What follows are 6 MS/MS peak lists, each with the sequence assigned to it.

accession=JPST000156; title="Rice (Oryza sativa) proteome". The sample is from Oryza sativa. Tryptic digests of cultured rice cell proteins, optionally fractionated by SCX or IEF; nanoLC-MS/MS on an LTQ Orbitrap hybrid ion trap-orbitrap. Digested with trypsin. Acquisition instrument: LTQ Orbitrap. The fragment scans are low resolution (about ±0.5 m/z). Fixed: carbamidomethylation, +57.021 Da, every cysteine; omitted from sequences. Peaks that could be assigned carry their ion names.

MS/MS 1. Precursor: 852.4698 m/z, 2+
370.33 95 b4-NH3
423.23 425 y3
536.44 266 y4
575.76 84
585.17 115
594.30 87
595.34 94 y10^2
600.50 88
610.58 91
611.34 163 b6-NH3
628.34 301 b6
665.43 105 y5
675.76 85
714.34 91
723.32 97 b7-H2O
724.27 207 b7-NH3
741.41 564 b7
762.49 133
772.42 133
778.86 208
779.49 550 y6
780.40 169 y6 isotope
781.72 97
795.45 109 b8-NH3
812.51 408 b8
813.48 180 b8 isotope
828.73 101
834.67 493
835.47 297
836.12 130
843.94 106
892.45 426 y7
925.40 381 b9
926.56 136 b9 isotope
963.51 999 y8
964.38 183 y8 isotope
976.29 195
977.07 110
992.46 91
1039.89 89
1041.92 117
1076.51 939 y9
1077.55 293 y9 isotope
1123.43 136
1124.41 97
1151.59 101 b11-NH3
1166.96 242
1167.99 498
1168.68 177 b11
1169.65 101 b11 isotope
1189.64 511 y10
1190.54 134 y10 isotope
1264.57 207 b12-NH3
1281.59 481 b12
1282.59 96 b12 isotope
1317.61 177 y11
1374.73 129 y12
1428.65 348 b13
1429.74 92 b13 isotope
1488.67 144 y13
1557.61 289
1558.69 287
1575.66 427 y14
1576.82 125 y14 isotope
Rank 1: KSNGQILAINEIFEK (99%)
Organism: Oryza sativa | Observed mass: 1702.925 Da

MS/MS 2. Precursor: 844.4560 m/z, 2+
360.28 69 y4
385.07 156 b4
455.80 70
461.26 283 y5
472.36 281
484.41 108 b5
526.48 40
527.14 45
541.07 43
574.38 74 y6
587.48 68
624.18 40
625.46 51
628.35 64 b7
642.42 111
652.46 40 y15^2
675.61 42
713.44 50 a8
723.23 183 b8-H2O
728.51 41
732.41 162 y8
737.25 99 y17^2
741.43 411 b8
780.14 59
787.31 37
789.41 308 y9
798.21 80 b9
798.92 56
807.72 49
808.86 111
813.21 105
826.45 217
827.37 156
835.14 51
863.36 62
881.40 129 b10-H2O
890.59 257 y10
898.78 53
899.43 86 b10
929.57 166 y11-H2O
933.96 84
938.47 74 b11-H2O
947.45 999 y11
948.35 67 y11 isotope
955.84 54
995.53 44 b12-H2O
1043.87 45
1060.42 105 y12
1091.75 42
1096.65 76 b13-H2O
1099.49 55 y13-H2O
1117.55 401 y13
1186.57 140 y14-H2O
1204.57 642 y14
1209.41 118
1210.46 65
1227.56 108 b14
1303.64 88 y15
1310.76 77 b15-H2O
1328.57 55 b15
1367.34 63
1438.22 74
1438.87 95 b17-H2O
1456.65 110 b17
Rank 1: VDGLVSGIGTGGTITGAGR (99%)
Observed mass: 1686.897 Da

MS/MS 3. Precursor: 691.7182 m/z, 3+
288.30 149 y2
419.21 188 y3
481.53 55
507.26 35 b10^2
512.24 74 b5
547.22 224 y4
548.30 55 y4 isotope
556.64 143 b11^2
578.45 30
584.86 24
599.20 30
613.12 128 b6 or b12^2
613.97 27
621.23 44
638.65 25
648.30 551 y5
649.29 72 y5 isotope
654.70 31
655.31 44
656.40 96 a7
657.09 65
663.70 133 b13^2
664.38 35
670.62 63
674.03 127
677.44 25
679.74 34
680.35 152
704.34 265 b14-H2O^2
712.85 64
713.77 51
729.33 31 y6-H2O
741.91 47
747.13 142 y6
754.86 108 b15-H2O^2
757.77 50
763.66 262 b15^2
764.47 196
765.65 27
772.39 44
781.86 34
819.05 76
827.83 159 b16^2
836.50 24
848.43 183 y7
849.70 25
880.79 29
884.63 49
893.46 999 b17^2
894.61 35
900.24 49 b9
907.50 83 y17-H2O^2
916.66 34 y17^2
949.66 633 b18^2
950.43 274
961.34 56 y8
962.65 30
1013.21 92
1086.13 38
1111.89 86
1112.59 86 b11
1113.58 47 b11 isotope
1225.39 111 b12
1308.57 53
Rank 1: LQNGVTATDLVLTVTQMLR (99%)
Observed mass: 2072.133 Da

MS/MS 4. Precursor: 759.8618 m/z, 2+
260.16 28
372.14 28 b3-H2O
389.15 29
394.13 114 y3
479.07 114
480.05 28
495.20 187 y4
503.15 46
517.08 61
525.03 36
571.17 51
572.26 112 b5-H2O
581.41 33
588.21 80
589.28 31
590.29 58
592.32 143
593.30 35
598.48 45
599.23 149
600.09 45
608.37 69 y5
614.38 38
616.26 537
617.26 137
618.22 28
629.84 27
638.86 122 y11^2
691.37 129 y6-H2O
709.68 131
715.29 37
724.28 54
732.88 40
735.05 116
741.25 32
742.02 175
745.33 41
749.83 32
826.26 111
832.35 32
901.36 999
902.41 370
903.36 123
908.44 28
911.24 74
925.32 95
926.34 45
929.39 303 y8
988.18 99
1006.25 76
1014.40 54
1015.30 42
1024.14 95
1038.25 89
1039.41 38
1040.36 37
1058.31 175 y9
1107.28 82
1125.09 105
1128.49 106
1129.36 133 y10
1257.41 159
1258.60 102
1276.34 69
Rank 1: ELFAEYGTITSCK (99%)
Organism: Oryza sativa | Observed mass: 1517.709 Da

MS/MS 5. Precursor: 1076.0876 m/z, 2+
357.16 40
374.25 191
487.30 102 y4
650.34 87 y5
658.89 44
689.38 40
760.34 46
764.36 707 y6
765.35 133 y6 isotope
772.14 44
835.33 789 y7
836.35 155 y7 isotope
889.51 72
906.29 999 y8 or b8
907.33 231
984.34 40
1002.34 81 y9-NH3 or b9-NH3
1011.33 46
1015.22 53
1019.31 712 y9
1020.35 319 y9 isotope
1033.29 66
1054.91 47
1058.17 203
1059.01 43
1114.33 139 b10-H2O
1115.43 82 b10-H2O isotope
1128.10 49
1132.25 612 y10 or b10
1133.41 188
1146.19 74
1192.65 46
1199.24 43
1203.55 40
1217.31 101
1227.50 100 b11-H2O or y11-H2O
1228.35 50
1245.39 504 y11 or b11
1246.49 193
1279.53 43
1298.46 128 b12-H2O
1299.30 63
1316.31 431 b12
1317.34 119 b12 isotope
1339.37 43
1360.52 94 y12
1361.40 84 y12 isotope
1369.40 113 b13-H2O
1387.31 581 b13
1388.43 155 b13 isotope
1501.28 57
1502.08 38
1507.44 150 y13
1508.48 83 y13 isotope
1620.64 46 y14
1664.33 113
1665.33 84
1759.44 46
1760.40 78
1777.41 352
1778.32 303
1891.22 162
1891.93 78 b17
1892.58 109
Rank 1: VDQSTLFDLILAANYLNIK (99%)
Organism: Oryza sativa | Observed mass: 2150.161 Da

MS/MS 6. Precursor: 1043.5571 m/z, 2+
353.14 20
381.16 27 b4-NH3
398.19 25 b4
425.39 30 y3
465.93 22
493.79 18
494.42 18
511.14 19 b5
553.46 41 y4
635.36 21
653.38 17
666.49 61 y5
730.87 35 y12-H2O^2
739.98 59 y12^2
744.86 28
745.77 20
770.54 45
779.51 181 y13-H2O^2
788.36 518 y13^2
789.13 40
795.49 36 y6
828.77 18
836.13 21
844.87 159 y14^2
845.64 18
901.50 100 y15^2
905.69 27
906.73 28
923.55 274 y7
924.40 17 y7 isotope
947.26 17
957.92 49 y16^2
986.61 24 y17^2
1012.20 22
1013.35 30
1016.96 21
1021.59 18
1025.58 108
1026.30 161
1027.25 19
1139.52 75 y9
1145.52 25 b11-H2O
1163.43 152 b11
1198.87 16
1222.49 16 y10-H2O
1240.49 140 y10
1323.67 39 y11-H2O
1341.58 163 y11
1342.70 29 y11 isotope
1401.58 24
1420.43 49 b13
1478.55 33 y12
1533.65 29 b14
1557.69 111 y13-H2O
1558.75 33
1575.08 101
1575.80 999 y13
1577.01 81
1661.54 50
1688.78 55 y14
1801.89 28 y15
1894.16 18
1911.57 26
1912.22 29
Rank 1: NGLLLPHTTTDQELQHLR (99%)
Organism: Oryza sativa | Observed mass: 2085.100 Da